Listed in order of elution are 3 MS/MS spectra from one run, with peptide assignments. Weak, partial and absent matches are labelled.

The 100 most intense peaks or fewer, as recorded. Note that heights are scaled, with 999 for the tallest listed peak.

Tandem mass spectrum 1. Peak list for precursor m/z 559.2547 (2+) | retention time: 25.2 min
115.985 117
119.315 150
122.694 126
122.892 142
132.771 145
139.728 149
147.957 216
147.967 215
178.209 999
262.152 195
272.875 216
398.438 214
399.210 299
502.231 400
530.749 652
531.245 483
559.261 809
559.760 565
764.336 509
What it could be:
1) [-17.0265]-QK[+114.0429]SYDHSR (confidence 90%)
Peak labels: 262.152 -> y2, 399.210 -> y3, 764.336 -> y6

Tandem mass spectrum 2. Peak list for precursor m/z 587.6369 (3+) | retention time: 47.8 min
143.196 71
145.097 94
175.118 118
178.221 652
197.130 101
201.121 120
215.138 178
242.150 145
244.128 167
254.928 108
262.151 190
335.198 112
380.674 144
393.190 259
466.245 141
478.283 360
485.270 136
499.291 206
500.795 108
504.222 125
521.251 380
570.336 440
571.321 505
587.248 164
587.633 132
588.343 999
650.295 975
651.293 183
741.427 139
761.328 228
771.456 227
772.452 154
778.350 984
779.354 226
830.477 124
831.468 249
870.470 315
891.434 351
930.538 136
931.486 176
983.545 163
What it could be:
1) KELQK[+114.0429]ELQEQMSR (confidence 85%)
2) K[+114.0429]ELQKELQEQMSR (confidence 15%)
The fragments leave the site open.
Peak labels under the best match: 175.118 -> y1, 242.150 -> internal LQ, 262.151 -> y2, 380.674 -> y6-H2O(2+), 393.190 -> y3, 485.270 -> internal K[+114.0429]EL, 499.291 -> b4, 504.222 -> y4-NH3, 521.251 -> y4, 650.295 -> y5, 651.293 -> y5 13C, 741.427 -> b5, 761.328 -> y6-NH3, 778.350 -> y6, 779.354 -> y6 13C, 870.470 -> b6, 891.434 -> y7, 983.545 -> b7

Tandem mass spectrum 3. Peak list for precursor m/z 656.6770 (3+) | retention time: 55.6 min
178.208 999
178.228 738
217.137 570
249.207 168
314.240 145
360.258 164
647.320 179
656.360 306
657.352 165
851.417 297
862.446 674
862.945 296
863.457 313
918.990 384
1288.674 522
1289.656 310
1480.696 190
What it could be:
1) MLLNAHPNLLSC[+57.0215]NTK[+114.0429]K (confidence 65%)
2) MLLNAHPNLLSC[+57.0215]NTKK[+114.0429] (confidence 25%)
The fragments leave the site open.
Peak labels under the best match: 217.137 -> a2, 851.417 -> y6, 862.446 -> y14(2+), 862.945 -> y14(2+) 13C, 918.990 -> y15(2+), 1288.674 -> y10

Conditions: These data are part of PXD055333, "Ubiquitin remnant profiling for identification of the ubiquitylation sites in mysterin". The material is from Homo sapiens. Experimental condition: strain: HEK293T; material: cells; genotype: mysterin RING finger mutant (H4014N) overexpression; extract: K-ε-GG ubiquitin remnant peptide enrichment. The digest was prepared with trypsin. Instrument = Orbitrap Fusion Lumos; fragmentation = HCD.